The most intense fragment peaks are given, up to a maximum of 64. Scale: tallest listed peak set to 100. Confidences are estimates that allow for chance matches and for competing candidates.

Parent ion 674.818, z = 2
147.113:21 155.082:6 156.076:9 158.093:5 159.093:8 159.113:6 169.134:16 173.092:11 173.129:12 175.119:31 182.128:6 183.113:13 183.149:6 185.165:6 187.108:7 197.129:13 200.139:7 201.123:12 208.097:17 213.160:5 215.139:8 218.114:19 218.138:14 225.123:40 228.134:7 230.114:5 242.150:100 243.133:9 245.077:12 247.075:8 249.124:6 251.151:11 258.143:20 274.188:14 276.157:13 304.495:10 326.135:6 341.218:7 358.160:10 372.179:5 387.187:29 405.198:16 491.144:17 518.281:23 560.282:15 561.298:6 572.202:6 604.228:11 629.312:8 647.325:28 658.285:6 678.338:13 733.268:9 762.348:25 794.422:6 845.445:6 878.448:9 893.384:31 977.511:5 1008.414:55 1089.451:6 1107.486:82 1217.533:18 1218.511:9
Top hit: LQVDMDELEEK [confident, 99%]
Modifications: none; Chemical formula: C56H93N13O23S; Matched intensity: 62%; Protein's organism: Homo sapiens; Observed mass: 1347.621 Da
Annotation: 147.113 is y1; 276.157 is y2; 405.198 is y3; 518.281 is y4; 647.325 is y5; 762.348 is y6; 893.384 is y7; 1008.414 is y8; 1107.486 is y9; 242.150 is b2; 341.218 is b3; 258.143 is y2-H2O; 387.187 is y3-H2O; 629.312 is y5-H2O; 1217.533 is y10-H2O; 1218.511 is y10-NH3; 225.123 is b2-NH3; 200.139 is internal-QV-CO; 215.139 is internal-EL-CO; 228.134 is internal-QV; 243.133 is internal-EL; 245.077 is internal-DE; 247.075 is internal-DM; 358.160 is internal-DEL; 372.179 is internal-ELE; 491.144 is internal-DMDE

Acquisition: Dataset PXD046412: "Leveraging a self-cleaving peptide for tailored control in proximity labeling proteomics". Sampled organism(s): Homo sapiens. Experimental condition: material: cells; extract: streptavidin pull-down of biotinylated proteins. Proteolysis was carried out with trypsin. The peptides were measured on Q Exactive HF. Charge deconvolution was applied to those fragments whose charge was readable.